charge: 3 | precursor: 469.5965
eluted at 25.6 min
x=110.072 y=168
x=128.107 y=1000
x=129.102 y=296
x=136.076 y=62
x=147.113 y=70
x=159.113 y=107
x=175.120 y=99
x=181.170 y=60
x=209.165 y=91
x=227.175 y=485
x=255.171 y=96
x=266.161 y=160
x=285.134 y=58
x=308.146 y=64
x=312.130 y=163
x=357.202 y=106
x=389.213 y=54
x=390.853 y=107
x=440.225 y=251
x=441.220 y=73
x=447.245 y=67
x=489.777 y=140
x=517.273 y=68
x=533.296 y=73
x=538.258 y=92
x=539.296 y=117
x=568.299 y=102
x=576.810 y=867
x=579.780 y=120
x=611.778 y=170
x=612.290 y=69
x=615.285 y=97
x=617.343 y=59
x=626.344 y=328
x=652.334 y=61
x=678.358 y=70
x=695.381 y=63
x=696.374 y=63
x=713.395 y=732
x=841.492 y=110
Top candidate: [Acetyl]-LVSSHKPVQNQK
Probability correct: 0.99
Modified residues: acetylation on the N-terminus
Molecular formula: C61H103N19O19
Theoretical neutral mass: 1405.7678 Da
Explained intensity: 77%
Bond coverage: 9 of 11
From protein: Aurora kinase A (AURKA, O14965)
Protein positions: 64-75
Neutral mass: 1405.768 Da
Residues the ladder does not order: P7-V8, N10-Q11
Fragment matches: 110.072 (Imm-H); 128.107 (a1); 129.102 (y1-H2O); 147.113 (y1); 227.175 (a2); 255.171 (b2); 266.161 (int(HK)); 312.130 (int(SSH)); 357.202 (y6(2+)); 389.213 (y3); 440.225 (int(SSHK)); 489.777 (y8(2+)); 517.273 (y4); 533.296 (y9(2+)); 568.299 (y10-NH3(2+)); 576.810 (y10(2+)); 617.343 (y11-H2O(2+)); 626.344 (y11(2+)); 696.374 (y6-NH3); 713.395 (y6); 841.492 (y7)

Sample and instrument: organism=Homo sapiens. Recorded for this sample: material: cultured breast cancer cells; fraction: 01. Enzyme: trypsin. Fragmented by HCD.